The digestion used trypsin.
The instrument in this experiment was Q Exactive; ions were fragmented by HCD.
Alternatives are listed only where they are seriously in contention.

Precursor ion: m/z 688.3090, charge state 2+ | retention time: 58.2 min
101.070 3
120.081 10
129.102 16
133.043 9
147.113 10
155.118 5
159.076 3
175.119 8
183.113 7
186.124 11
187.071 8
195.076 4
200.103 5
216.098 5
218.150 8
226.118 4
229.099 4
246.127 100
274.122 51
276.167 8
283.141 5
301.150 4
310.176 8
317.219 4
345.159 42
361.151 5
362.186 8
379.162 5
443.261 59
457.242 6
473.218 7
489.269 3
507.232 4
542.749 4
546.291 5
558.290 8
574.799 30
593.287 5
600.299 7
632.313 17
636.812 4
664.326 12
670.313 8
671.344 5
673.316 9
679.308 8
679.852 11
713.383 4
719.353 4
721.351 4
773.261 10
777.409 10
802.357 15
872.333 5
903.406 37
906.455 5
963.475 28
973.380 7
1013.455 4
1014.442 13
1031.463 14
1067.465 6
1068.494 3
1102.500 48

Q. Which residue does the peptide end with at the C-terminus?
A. K (lysine).

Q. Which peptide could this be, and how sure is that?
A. C(+57.02)LAQTEDDPQAK
Match probability: 0.90

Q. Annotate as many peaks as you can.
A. {"a2": 246.127, "y4": 443.261, "b2": 274.122, "y10": 1102.500, "b3": 345.159, "y8": 903.406, "y1-H2O": 129.102, "y7": 802.357, "y9": 1031.463, "y9-NH3": 1014.442, "y1": 147.113, "a1": 133.043, "y6": 673.316, "y5": 558.290, "p-H2O²⁺": 679.308, "y2": 218.150, "b4": 473.218, "int AQT-H2O": 283.141, "int AQ": 200.103, "int PQ": 226.118, "y9-H2O": 1013.455, "int AQT": 301.150, "y10-H2O²⁺": 542.749, "y9-H2O²⁺": 507.232, "immonium Q": 101.070}

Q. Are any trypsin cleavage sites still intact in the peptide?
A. None were missed.

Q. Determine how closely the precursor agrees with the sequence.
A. We calculate m/z 688.3115, so the error is -3.7 ppm.

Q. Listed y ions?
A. y1, y2, y4, y5, y6, y7, y8, y9 and y10.

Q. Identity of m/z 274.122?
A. That's b2 at m/z 274.122, in other words the first 2 residues (CL), charge 1+.